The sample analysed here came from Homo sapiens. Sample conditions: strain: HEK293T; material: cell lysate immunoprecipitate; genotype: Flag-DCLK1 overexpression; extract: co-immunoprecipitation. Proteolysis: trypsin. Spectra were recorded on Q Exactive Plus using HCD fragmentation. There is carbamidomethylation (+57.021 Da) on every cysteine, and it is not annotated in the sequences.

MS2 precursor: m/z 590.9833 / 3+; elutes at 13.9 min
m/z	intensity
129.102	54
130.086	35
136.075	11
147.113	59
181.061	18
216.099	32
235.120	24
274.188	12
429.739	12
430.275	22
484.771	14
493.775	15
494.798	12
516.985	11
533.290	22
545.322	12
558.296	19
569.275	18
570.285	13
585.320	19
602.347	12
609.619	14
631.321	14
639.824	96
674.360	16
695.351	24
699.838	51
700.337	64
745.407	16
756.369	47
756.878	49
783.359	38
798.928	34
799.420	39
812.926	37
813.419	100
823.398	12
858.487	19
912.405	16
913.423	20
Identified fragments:
- 129.10: y1-H2O
- 130.09: y1-NH3
- 147.11: y1
- 430.28: y7²⁺
- 494.80: y8²⁺
- 569.28: b5
- 585.32: parent-NH3³⁺
- 699.84: b12²⁺
- 700.34: b12²⁺ M+1
- 756.37: b13²⁺
- 783.36: b7
- 812.93: b14²⁺
- 912.41: b8
Best candidate: AERPDVDEKRSDLLK
Match probability: 90%
Modified residues: none
Formula: C74H127N23O27
Calculated monoisotopic mass: 1769.9272 Da
Precursor error: +0.5 ppm
Cleavages seen: 6 of 14
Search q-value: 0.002
Source protein: Cytoplasmic dynein 1 heavy chain 1 (DYNC1H1, Q14204)
Position in protein: 3719-3733